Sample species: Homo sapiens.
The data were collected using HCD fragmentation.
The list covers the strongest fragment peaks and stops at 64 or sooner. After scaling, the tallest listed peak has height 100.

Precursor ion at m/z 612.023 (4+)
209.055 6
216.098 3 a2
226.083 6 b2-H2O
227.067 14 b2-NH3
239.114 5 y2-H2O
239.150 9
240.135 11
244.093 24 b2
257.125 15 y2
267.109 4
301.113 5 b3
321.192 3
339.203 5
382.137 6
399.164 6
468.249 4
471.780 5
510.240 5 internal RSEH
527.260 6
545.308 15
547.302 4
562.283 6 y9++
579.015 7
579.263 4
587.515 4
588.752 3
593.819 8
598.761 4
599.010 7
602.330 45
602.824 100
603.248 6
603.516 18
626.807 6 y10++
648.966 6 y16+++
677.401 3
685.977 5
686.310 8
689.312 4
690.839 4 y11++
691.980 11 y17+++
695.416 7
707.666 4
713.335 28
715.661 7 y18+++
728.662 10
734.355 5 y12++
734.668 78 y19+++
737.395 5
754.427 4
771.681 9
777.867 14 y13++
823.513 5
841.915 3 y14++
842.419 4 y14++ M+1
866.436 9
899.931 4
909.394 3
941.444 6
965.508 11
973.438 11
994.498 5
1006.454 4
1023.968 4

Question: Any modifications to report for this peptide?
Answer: Yes, it is modified: oxidation on M6.

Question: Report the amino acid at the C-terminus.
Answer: Residue: histidine (H).

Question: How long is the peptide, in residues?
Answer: The peptide is 21 residues long.

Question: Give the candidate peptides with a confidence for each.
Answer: DQGAEM(+15.99)DKSSQETQRSEHKTH (prob. 99%)

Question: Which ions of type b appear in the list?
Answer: b2 and b3.